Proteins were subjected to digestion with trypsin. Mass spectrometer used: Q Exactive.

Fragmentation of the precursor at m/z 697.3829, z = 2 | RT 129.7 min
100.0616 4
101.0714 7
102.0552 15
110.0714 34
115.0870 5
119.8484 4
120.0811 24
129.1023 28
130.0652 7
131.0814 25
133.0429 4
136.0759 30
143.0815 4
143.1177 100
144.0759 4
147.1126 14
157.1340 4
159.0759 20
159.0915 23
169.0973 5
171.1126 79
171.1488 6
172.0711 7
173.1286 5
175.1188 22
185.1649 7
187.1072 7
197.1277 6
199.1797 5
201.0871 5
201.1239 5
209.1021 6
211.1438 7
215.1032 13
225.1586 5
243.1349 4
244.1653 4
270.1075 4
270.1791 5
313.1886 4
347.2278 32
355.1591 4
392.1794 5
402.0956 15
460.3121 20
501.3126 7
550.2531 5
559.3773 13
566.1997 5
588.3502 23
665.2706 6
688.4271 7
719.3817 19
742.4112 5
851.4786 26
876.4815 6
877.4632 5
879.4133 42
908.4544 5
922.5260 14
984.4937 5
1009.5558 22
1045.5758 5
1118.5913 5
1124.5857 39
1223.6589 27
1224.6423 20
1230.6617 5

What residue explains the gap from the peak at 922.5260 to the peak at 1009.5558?
The gap comes to 87.0298. The residue that fits is serine (S), residue mass 87.0320.

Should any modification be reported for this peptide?
No reportable modification.

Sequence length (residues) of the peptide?
Its length is 13 residues.

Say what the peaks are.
[(147.1126, "y1"), (347.2278, "y3"), (460.3121, "y4"), (559.3773, "y5"), (688.4271, "y6"), (851.4786, "y7"), (922.5260, "y8"), (1009.5558, "y9"), (1124.5857, "y10"), (1223.6589, "y11"), (171.1126, "b2"), (270.1791, "b3"), (129.1023, "y1-H2O"), (143.1177, "a2"), (131.0814, "SA-CO internal"), (159.0759, "SA internal"), (173.1286, "IS-CO internal"), (187.1072, "VD-CO internal"), (201.1239, "IS internal"), (215.1032, "VD internal"), (392.1794, "YEV internal"), (102.0552, "immonium E"), (136.0759, "immonium Y")]

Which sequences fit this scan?
AVVDSAYEVISLK
Probability: 99%

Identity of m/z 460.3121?
m/z 460.3121 is due to y4, that is, the last 4 residues (ISLK), charge 1+.

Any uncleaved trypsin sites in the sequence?
No missed sites.

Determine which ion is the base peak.
That's a2 at m/z 143.1177, in other words the first 2 residues (AV), charge 1+, minus CO.